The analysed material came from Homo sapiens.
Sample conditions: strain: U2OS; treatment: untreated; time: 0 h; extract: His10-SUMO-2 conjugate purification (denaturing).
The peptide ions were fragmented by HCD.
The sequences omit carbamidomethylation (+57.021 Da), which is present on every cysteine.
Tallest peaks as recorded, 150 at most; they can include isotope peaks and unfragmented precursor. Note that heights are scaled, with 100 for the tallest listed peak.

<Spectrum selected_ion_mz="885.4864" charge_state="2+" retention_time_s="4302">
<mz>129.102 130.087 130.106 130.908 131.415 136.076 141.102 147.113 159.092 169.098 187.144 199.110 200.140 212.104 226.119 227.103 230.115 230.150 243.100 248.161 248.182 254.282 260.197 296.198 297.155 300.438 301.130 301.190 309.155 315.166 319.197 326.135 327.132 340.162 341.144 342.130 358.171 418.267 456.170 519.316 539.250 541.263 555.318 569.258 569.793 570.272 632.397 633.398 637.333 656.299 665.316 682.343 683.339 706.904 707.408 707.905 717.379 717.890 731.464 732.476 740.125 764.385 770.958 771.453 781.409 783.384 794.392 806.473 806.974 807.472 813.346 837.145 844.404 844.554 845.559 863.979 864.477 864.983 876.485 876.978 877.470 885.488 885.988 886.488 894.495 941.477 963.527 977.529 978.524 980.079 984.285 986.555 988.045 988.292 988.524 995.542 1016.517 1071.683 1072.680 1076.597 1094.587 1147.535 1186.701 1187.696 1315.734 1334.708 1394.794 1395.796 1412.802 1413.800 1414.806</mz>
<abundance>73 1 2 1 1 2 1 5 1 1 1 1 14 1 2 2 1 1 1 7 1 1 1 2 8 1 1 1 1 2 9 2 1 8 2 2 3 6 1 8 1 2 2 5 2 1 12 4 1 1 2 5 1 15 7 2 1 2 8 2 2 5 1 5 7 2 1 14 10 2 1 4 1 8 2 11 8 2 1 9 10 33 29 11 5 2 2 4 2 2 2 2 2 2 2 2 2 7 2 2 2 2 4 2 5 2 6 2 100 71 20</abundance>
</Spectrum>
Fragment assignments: 1412.802 [y13]; 129.102 [y1-H2O]; 1413.800 [y13 iso1]; 885.488 [parent²⁺]; 885.988 [parent²⁺ iso1]; 1414.806 [y13 iso2]; 706.904 [y13²⁺]; 200.140 [internal AK]; 806.473 [y15²⁺]; 632.397 [y6]; 886.488 [parent²⁺ iso2]; 806.974 [y15²⁺ iso1]; 876.978 [parent-NH3²⁺]; 319.197 [y3]; 844.554 [y8]; 519.316 [y5]; 340.162 [b3-H2O]; 731.464 [y7]; 248.161 [y2]; 707.408 [y13²⁺ iso1]; 1071.683 [y10]; 1394.794 [y13-H2O]; 418.267 [y4]; 569.258 [internal PEDNL]; 682.343 [internal PEDNLL]; 147.113 [y1]; 1315.734 [y12]; 1186.701 [y11]; 633.398 [y6 iso1]; 358.171 [b3]; 1187.696 [y11 iso1]; 1395.796 [y13-H2O iso1]; 845.559 [y8 iso1]; 569.793 [b10²⁺]; 1072.680 [y10 iso1]; 807.472 [y15²⁺ iso2]; 130.106 [y1-H2O iso1]; 1334.708 [b12-H2O]; 342.130 [internal PED]; 717.890 [b13-NH3²⁺]; 341.144 [b3-NH3]; 227.103 [internal PE]; 707.905 [y13²⁺ iso2]; 770.958 [y14²⁺]; 717.379 [b13-H2O²⁺]; 876.485 [parent-H2O²⁺]; 130.087 [y1-NH3]; 813.346 [b7]; 230.150 [y2-H2O]; 199.110 [internal PE-CO]; 301.190 [y3-H2O]
Sequences that fit: {"[Carbamyl]-DAKPEDNLLVLTVATK": 0.99}
Modifications: carbamylation on the N-terminus
Matched intensity: 79%
Source protein: Procollagen-lysine,2-oxoglutarate 5-dioxygenase 1 (PLOD1, Q02809)
Location: 21-36
Protein's organism: Homo sapiens
Neutral mass: 1768.958 Da
Order not fixed by the main ion series: none